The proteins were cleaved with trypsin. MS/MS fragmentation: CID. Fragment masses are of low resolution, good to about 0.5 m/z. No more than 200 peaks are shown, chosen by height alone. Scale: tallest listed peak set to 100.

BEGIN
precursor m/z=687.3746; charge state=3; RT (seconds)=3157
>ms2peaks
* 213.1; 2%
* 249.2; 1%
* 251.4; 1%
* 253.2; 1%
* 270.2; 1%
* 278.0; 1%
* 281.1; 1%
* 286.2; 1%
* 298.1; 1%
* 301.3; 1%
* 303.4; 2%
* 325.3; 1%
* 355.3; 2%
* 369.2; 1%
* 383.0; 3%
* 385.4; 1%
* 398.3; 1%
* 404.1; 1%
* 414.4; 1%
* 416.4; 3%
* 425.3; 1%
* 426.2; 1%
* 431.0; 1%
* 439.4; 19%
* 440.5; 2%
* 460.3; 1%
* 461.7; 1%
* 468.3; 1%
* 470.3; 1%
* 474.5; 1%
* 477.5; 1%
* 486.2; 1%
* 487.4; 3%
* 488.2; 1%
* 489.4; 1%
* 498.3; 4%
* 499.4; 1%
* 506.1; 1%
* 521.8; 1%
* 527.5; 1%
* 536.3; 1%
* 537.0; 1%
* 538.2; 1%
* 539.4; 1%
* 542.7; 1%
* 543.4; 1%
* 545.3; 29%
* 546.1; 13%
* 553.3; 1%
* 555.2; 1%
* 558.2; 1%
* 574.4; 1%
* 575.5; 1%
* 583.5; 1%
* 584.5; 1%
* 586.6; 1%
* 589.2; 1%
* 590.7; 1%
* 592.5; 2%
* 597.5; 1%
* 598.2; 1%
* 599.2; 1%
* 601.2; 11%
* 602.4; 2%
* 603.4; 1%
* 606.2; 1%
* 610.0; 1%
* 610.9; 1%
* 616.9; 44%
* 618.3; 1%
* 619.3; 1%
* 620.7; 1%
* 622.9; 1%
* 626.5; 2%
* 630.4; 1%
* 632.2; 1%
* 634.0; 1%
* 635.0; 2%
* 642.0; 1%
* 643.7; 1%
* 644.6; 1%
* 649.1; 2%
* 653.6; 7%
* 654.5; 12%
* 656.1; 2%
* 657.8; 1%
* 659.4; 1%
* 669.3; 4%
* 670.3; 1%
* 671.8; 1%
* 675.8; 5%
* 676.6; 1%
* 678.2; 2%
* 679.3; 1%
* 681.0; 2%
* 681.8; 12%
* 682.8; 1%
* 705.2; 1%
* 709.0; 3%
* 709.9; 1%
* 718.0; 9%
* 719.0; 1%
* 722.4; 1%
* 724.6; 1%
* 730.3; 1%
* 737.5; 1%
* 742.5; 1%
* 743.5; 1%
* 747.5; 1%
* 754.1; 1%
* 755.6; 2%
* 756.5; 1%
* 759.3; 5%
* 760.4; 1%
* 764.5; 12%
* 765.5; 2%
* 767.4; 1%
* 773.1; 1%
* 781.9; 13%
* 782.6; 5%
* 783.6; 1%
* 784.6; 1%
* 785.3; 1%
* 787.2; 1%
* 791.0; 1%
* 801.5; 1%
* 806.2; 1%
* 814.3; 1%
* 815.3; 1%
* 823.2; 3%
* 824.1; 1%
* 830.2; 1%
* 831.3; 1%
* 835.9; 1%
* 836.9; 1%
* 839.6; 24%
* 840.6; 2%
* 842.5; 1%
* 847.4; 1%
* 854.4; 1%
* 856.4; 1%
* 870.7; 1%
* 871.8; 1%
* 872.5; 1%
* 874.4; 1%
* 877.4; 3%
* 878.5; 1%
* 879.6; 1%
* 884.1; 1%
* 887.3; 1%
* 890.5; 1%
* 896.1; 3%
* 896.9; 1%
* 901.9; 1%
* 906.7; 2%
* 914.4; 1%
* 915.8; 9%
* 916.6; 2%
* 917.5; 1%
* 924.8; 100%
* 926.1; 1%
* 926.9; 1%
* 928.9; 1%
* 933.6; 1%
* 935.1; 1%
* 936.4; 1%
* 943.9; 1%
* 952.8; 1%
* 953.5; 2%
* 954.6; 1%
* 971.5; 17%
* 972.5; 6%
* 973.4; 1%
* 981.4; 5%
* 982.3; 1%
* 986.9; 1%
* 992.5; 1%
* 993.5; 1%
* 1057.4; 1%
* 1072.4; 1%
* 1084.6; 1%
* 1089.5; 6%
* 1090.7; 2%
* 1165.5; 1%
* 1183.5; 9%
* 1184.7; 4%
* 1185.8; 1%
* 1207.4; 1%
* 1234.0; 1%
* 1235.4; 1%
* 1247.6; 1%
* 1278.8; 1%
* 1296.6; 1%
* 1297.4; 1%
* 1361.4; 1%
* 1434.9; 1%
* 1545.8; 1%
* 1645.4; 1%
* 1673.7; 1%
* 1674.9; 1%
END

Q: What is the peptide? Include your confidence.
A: VIGLDKESEPDIYNAIKR
Conf.: high

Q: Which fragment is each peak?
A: 416.4 y3, 487.4 y4, 601.2 y5, 764.5 y6, 383.0 y6^2, 877.4 y7, 439.4 y7^2, 1089.5 y9, 545.3 y9^2, 653.6 y11^2, 718.0 y12^2, 781.9 y13^2, 839.6 y14^2, 896.1 y15^2, 924.8 y16^2, 616.9 y16^3, 981.4 y17^2, 654.5 y17^3, 498.3 b5, 971.5 b9, 1183.5 b11, 649.1 b12^2, 823.2 b15^2, 709.0 y12-H2O^2, 915.8 y16-NH3^2 or y16-H2O^2, 681.8 prec-H2O^3, 488.2 y4+i, 499.4 b5+i, 602.4 y5+i, 765.5 y6+i, 878.5 y7+i, 972.5 b9+i, 1090.7 y9+i

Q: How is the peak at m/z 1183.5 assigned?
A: At m/z 1183.5 the ion is b11, which denotes the first 11 residues (VIGLDKESEPD), charge 1+.

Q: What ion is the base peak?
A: m/z 924.8 = y16^2; the last 16 residues (GLDKESEPDIYNAIKR), charge 2+.

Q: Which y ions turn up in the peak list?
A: y3, y4, y5, y6, y7, y9, y11, y12, y13, y14, y15, y16 and y17.